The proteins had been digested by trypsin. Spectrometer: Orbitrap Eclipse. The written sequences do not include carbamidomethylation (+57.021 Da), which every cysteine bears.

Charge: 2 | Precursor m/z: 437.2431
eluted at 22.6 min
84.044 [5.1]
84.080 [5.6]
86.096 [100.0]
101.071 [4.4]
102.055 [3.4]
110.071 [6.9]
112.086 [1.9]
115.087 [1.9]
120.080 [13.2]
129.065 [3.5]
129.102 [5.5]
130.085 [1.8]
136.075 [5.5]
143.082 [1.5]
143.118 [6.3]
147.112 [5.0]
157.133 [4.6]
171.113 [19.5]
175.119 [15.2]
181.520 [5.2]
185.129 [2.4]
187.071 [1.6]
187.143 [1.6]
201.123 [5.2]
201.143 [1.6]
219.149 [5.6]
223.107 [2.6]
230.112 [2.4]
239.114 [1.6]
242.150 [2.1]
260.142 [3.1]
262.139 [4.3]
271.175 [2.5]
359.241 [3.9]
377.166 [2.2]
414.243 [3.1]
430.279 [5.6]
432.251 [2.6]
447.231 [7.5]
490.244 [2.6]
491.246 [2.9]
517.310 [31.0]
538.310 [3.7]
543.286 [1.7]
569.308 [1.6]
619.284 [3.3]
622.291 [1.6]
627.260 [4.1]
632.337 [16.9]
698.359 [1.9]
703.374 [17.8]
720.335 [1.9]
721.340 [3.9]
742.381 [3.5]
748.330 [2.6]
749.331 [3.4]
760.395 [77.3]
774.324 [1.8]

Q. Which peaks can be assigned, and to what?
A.
y_1 +R	175.119
y_3 +AL	359.241
y_4 +A	430.279
y_5 +S	517.310
y_6 +D	632.337
y_7 +A	703.374
y_8 +G	760.395
b_2 +IG	171.113
b_3 +A	242.150
y_2-NH3	271.175
y_8-H2O	742.381
a_2	143.118
GA-CO internal	101.071
AA-CO internal	115.087
GA internal	129.065
AA internal	143.082
AL-CO internal	157.133
AL internal	185.129
AD internal	187.071
SAA internal	230.112
imm. L/I	86.096
imm. R-NH3	112.086

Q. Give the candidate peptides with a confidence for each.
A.
1. IGADSAALR: 99%
Apparently also in the isolation window: FRADEEIGGGTR/3 at m/z 436.55, with y_5 447.231, b_4 490.244, b_5 619.284, b_6 748.330